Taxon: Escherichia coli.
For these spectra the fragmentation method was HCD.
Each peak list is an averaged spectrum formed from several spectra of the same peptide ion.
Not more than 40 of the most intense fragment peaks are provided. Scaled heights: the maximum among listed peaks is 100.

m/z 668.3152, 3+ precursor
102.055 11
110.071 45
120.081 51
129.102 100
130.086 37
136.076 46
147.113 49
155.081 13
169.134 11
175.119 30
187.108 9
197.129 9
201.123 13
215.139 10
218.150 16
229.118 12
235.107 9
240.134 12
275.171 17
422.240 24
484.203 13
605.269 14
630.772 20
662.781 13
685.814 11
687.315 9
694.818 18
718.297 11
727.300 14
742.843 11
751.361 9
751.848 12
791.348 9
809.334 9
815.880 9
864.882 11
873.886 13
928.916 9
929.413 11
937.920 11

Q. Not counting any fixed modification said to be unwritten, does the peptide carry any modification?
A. Yes, record a potassium ion in place of a proton on D13.

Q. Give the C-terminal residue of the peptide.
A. Lysine, symbol K.

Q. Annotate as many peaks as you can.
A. 147.113: y1, 218.150: y2, 275.171: y3, 422.240: y4, 809.334: y7, 694.818: y12^2+, 751.361: y13^2+, 815.880: y14^2+, 937.920: y16^2+, 791.348: b13^2+, 864.882: b14^2+, 928.916: b16^2+, 129.102: y1-18, 130.086: y1-17, 201.123: y2-17, 685.814: y12-18^2+, 742.843: y13-17^2+, 929.413: y16-17^2+, 240.134: b2-18, 484.203: b4-18, 235.107: internal AY, 102.055: E immonium, 110.071: H immonium, 120.081: F immonium, 136.076: Y immonium

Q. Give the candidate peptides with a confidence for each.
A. KEDELPFHVVAYDFGAK, carrying a potassium ion in place of a proton (+37.956 Da) at an undetermined site (prob. 99%)

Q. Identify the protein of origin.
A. Carbamoyl phosphate synthase small chain (carA, P0A6F1), residues 186 to 202.

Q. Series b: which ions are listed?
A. b13, b14 and b16.